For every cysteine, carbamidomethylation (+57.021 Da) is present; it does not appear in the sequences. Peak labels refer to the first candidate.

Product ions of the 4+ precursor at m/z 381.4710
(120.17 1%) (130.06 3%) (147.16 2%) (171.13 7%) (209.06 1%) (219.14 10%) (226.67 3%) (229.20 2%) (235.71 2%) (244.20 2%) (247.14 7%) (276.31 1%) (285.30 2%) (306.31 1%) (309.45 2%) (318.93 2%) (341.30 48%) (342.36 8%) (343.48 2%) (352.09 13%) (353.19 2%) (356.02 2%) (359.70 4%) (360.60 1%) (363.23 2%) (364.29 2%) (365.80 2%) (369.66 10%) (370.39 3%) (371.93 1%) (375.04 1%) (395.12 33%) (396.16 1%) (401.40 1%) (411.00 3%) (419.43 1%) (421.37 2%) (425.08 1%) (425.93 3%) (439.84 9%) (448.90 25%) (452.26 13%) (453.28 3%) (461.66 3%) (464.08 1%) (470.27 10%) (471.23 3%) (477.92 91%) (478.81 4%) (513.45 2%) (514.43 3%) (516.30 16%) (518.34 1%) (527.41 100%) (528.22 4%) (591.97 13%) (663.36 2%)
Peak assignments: y3 +PPK = 341.30 | y3++ = 171.13 | y4 +E = 470.27 | y4++ = 235.71 | b8++ = 477.92 | b9++ +V = 527.41 | b9+++ = 352.09 | b10++ +E = 591.97 | b10+++ = 395.12 | y1-NH3 = 130.06 | y4-H2O = 452.26 | y4 13C = 471.23
Proposed peptide: LKDFHSLLVEPPK
Estimated confidence: secure, 99%
Modified residues: none
Monoisotopic mass: 1521.8555 Da
Precursor error: -0.4 ppm
Matched intensity: 68%
Neutral mass: 1521.855 Da

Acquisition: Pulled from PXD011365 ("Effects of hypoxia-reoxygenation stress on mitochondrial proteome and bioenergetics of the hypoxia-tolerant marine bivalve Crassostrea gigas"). This one is from Magallana gigas. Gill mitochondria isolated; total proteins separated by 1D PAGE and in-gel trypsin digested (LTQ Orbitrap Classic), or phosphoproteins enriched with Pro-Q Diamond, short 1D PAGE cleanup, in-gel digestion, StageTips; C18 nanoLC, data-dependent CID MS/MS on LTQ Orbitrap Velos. Recorded for this sample: material: gill mitochondria; extract: phosphoprotein-enriched mitochondrial proteins. Proteolysis was carried out with trypsin. Fragments were measured at unit resolution, so match them within 0.5 m/z.